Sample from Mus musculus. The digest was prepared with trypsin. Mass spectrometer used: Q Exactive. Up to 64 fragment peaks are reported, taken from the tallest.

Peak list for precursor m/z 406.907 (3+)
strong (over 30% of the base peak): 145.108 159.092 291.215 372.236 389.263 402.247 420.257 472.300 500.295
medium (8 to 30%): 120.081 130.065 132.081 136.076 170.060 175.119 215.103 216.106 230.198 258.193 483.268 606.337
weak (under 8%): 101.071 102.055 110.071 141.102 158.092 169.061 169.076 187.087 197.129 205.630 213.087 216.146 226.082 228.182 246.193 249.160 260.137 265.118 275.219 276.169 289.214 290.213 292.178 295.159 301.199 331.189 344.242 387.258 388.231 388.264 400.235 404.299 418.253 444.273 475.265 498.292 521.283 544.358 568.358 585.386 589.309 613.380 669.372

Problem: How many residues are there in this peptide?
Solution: The peptide is 7 residues long.

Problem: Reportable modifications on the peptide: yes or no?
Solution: Yes, it is modified: an iTRAQ 4-plex tag on the N-terminus and an iTRAQ 4-plex tag on K7.

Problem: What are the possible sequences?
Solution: [iTRAQ4plex]-LNQLWEK[iTRAQ4plex], 0.99

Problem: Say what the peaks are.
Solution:
101.071	immonium Q
102.055	immonium E
145.108	intact tag
159.092	immonium W
230.198	a1
258.193	b1
291.215	y1
295.159	y3-NH3++
344.242	a2
372.236	b2
402.247	y2-H2O
420.257	y2
472.300	a3
483.268	b3-NH3
500.295	b3
585.386	a4
589.309	y3-NH3
606.337	y3
613.380	b4

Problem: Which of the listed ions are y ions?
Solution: y1, y2 and y3.

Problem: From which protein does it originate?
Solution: Alpha-2-macroglobulin receptor-associated protein (Lrpap1, P55302), residues 62 to 68.

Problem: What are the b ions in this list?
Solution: b1, b2, b3 and b4.